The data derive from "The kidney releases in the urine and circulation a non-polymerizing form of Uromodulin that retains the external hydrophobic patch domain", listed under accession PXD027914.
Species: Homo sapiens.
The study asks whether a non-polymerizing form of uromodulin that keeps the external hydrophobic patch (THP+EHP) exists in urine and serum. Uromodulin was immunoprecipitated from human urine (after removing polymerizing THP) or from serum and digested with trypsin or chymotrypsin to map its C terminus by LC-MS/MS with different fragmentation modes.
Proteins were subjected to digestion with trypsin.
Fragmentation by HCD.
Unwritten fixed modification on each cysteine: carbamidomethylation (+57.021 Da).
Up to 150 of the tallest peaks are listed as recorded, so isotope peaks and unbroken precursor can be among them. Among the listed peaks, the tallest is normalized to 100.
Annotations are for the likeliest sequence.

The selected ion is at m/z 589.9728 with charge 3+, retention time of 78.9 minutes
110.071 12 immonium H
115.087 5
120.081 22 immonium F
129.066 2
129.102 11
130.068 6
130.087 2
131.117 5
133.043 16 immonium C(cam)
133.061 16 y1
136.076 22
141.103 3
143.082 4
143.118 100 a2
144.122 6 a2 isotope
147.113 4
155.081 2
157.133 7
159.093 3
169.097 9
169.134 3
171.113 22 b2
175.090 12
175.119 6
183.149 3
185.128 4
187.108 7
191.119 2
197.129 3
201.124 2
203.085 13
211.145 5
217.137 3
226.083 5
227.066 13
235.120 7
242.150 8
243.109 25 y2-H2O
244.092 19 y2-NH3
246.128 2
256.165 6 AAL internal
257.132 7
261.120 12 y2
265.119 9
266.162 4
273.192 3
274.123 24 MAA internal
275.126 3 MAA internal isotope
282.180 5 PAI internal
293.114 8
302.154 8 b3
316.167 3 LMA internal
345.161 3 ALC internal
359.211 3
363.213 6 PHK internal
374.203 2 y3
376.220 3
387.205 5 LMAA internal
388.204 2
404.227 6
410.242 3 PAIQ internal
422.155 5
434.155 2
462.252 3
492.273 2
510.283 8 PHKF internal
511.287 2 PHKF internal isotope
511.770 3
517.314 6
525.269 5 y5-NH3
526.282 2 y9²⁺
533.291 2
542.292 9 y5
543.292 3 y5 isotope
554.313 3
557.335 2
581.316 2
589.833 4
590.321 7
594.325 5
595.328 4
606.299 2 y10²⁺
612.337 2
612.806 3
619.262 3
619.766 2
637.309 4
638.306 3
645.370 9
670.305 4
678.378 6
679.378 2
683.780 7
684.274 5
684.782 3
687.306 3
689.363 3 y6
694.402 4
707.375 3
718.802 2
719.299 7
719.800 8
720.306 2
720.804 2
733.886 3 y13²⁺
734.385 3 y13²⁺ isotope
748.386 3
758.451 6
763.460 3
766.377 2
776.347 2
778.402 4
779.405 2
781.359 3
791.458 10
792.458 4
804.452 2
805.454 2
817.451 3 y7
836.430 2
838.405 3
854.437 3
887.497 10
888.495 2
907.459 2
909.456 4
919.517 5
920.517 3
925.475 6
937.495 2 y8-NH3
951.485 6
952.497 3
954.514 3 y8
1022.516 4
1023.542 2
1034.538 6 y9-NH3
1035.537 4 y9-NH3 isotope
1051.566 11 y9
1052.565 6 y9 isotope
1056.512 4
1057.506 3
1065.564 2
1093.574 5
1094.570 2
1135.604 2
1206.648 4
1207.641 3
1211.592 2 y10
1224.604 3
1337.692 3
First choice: GLMAALCPHKFPAIQN
Assignment confidence: confident
Modifications: only the fixed ones
Theoretical neutral mass: 1766.8960 Da
Cleavages seen: 11 of 15
Observed mass: 1766.897 Da
Specificity: one end was not made by the enzyme